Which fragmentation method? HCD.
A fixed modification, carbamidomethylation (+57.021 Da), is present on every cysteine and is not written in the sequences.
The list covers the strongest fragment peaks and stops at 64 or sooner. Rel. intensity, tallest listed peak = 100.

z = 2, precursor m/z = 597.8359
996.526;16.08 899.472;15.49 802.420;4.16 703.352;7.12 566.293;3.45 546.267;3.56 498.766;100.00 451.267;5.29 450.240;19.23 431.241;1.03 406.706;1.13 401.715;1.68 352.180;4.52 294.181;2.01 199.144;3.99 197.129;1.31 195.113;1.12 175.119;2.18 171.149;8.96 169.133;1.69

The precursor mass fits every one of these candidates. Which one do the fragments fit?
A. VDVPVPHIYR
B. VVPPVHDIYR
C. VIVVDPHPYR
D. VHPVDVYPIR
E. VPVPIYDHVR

Option B.

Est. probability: 0.99
Peak identities: int. VP-CO at 169.133 | a2 at 171.149 | y1 at 175.119 | int. PP at 195.113 | int. VP at 197.129 | b2 at 199.144 | int. VPP at 294.181 | y5^2+ at 352.180 | y6^2+ at 401.715 | int. PPVH at 431.241 | y7^2+ at 450.240 | y3 at 451.267 | y8^2+ at 498.766 | int. PPVHD at 546.267 | y4 at 566.293 | y5 at 703.352 | y6 at 802.420 | y7 at 899.472 | y8 at 996.526